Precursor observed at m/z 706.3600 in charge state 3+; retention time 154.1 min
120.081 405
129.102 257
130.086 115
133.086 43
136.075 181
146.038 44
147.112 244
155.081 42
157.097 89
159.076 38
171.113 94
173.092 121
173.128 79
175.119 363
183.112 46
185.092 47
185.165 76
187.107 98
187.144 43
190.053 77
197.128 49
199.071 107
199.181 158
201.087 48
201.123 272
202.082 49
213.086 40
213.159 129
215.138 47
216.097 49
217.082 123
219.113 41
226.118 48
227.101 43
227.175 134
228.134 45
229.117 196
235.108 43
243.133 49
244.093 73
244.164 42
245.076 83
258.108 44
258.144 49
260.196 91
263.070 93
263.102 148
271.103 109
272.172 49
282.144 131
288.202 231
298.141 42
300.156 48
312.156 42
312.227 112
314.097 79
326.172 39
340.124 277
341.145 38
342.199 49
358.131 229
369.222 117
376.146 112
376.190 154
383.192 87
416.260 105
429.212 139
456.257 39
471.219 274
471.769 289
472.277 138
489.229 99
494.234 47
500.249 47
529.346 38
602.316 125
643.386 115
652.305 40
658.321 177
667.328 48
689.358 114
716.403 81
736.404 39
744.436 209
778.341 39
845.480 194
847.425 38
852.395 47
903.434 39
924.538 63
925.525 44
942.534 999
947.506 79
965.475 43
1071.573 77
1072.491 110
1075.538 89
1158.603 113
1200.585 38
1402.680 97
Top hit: [Carbamyl]-ASSSILIDESEPTTNIQIR [firm]
Modifications: carbamylation on the N-terminus
Theoretical neutral mass: 2116.0648 Da
Bond coverage: 15 of 18
Protein: NSFL1 cofactor p47 (NSFL1C, Q9UNZ2)
Position in protein: 283-301
Taxon: Homo sapiens
Measured neutral mass: 2116.058 Da
Residues whose order the peaks leave open: A1-S2, D8-E9
Ions assigned:
y1 175.119
b2 202.082
b3-H2O 271.103
int PTT-H2O 282.144
y2 288.202
int PTT 300.156
int LID 342.199
b4-H2O 358.131
b4 376.146
y3 416.260
b5-H2O 471.219
y8++ 471.769
b5 489.229
y4 529.346
b6 602.316
y5 643.386
y6 744.436
y7 845.480
y8-H2O 924.538
y8 942.534
y9 1071.573
y10 1158.603
y12 1402.680

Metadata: This sample is of Homo sapiens origin. Sample details: run type: fraction series; strain: HEK293; material: cells; dose: 250 µg peptide; fraction: 01. The digestion used trypsin. MS/MS fragmentation: HCD.